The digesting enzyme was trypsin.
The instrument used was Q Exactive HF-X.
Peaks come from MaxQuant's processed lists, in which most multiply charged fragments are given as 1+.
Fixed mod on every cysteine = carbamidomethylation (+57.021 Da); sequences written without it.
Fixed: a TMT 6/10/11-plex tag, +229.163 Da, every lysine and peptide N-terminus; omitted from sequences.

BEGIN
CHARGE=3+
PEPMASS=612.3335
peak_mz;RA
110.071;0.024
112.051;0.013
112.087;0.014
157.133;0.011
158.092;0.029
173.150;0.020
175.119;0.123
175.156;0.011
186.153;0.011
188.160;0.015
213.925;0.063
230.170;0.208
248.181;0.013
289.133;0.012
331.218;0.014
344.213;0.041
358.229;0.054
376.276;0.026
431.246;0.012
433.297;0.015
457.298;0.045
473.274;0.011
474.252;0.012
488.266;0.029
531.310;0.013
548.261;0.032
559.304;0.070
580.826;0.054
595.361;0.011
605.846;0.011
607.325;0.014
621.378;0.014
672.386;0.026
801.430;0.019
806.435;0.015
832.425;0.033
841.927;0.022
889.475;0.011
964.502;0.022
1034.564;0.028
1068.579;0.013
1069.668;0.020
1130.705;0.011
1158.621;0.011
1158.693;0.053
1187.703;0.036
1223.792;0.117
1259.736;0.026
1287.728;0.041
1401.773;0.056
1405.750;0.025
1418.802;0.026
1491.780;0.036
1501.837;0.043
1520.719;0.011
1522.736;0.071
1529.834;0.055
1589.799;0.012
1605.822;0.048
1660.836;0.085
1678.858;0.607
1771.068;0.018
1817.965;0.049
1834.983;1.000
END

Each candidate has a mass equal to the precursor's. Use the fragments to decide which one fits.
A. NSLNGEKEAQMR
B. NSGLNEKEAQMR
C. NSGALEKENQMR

Answer: C (NSGALEKENQMR). Matching b and y ions: 6 for A, 7 for B and 14 for C.

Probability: 0.99
Peak annotations: {"1834.983": "p+", "230.170": "intact tag", "175.119": "y1+", "559.304": "b4+", "1401.773": "b9+", "1529.834": "b10+", "1158.693": "b7+", "1501.837": "a10+", "1287.728": "b8+", "344.213": "b1+", "1491.780": "y11+", "548.261": "y4+", "158.092": "y1-NH3+", "488.266": "b3+", "1034.564": "y6+", "672.386": "b5+", "1259.736": "a8+", "801.430": "b6+", "112.087": "imm R-NH3", "531.310": "a4+", "431.246": "b2+", "289.133": "y2-NH3+"}